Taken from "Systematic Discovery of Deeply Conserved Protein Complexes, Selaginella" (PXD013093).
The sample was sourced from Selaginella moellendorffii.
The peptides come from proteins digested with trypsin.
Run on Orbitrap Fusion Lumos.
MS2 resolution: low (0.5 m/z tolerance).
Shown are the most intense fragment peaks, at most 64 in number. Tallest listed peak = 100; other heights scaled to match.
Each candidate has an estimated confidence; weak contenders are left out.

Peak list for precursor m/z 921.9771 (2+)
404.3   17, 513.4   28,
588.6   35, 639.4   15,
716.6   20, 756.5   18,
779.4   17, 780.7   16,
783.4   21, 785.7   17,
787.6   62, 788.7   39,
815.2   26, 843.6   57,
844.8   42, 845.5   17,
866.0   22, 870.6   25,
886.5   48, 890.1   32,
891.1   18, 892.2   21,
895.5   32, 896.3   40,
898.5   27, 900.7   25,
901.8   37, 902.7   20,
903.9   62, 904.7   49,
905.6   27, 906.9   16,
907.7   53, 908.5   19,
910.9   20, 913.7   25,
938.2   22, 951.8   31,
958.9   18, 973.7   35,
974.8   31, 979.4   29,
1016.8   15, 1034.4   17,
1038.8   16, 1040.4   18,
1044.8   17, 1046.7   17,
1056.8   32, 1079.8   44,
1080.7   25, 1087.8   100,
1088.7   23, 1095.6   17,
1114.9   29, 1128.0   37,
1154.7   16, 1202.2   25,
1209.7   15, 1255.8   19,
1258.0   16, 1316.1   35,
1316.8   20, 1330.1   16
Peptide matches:
- AVDIEDLNSVAQAIEGAK, probability 0.99
Modified residues: none; Chemical formula: C78H131N21O30; Theoretical neutral mass: 1841.9371 Da; Backbone bonds with an ion: 7 of 17
Identified fragments: 404.3: y4, 588.6: y6, 716.6: y7, 787.6: y8, 973.7: y10, 1087.8: y11, 1316.1: y13, 756.5: b7, 870.6: b8, 1056.8: b10, 1255.8: b12, 1038.8: b10-H2O, 886.5: y9 or y17 2+, 788.7: y8 isotope, 1088.7: y11 isotope